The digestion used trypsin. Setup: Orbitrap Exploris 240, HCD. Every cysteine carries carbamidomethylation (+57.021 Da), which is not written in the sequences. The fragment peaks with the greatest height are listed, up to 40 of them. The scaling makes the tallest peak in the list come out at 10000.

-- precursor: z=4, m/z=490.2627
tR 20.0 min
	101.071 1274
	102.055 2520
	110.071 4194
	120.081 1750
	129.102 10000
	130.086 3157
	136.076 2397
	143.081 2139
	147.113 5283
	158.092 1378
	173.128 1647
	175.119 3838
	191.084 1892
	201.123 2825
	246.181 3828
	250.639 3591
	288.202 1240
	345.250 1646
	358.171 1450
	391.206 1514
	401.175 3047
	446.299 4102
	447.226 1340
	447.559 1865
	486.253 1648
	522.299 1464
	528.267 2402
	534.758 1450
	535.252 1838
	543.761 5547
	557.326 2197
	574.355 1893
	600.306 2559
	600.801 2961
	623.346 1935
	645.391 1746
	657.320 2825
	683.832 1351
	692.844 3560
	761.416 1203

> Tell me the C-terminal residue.
K, lysine.

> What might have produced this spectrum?
- ERDEKKNADLNAQTVVK (99%)

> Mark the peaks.
ion	m/z
immonium Q	101.071
a1	102.055
y1-H2O	129.102
y1-NH3	130.086
y1	147.113
y3^2	173.128
int. TV	201.123
y2	246.181
y3	345.250
b3	401.175
y4	446.299
b8^2	486.253
b9-H2O^2	534.758
b9-NH3^2	535.252
b9^2	543.761
y5-NH3	557.326
y5	574.355
b10^2	600.306
y6	645.391
b11^2	657.320
b12-H2O^2	683.832
b12^2	692.844

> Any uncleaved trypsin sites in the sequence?
3, namely after R2, K5 and K6.

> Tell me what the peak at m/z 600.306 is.
The peak at m/z 600.306 is assigned to b10^2, which represents the first 10 residues (ERDEKKNADL), charge 2+.